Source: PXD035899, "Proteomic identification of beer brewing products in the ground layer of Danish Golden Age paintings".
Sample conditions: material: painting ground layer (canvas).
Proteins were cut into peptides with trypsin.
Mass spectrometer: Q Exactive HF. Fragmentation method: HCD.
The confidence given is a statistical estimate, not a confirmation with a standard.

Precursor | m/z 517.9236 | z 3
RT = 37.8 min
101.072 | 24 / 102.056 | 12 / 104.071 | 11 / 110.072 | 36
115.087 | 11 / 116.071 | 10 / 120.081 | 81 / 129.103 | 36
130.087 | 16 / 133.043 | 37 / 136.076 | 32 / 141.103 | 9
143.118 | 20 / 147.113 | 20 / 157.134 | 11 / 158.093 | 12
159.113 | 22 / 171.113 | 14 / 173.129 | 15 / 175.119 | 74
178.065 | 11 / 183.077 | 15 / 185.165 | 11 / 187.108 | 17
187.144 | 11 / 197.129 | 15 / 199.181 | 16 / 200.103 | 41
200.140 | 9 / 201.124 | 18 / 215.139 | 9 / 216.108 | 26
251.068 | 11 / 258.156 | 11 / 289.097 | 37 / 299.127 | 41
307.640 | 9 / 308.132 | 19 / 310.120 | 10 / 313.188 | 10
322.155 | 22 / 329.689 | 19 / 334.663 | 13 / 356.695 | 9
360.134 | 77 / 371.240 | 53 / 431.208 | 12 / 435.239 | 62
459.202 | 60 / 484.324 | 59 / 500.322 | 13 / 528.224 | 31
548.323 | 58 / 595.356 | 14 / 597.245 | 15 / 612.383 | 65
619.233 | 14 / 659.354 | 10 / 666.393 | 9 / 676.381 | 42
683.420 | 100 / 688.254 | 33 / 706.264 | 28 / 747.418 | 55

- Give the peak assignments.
  175.119	y1 +R
322.155	y2 +M(ox)
435.239	y3 +I
548.323	y4 +I
676.381	y5 +Q
747.418	y6 +A
289.097	b2 +C(cam)Q
360.134	b3 +A
459.202	b4 +V
619.233	b5 +C(cam)
706.264	b6 +S
158.093	y1-NH3
258.156	y2-CH4SO
371.240	y3-CH4SO
484.324	y4-CH4SO
612.383	y5-CH4SO
659.354	y5-NH3
683.420	y6-CH4SO
688.254	b6-H2O
133.043	a1
431.208	a4
313.188	internal AQI
101.072	imm Q

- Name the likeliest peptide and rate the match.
  C(cam)QAVC(cam)SVAQIIM(ox)R
Certainty: 99%

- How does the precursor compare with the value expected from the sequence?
  The mass error is +7.9 ppm, as the calculated m/z is 517.9195.

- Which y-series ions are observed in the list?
  y1, y2, y3, y4, y5 and y6.